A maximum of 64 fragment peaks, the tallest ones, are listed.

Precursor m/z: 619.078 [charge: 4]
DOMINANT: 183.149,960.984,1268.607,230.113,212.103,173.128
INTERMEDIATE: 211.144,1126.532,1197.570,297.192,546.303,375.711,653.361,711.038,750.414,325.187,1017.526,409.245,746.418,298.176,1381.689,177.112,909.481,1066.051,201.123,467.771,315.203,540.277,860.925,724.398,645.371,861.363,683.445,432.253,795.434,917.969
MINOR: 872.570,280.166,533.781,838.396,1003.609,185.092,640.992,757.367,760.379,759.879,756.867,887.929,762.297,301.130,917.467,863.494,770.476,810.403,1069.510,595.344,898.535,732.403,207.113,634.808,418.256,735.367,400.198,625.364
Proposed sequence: AASLPISLTTHIAAGC[Carbamidomethyl]YTVHYVK
Confidence: very strong
Modified residues: carbamidomethylation on C16
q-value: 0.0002
Precursor neutral mass: 2472.283 Da
Assignments: int(SL-CO) (173.13), int(LP-CO) (183.15), int(SL) (201.12), int(LP) (211.14), b3-H2O (212.10), b3 (230.11), int(SLP-H2O) (280.17), int(SLP) (298.18), int(HY) (301.13), b4-H2O (325.19), int(VHY) (400.20), y3 (409.25), y4 (546.30), y11²⁺ (634.81), y17³⁺ (640.99), y5 (645.37), y19³⁺ (711.04), y6 (746.42), y13²⁺ (759.88), y13²⁺+i (760.38), y14²⁺ (810.40), y15²⁺ (860.93), y7 (909.48), y16²⁺ (917.47), y16²⁺+i (917.97), y17²⁺ (960.98), y18²⁺ (1017.53), y19²⁺ (1066.05), y8 (1069.51), y9 (1126.53), y10 (1197.57), y11 (1268.61), y12 (1381.69)

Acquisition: Species: Drosophila melanogaster. Experimental condition: material: ovary; extract: streptavidin-enriched biotinylated peptides. Cleaved with trypsin. The mass spectrometer used was Orbitrap Eclipse, with HCD as the fragmentation method.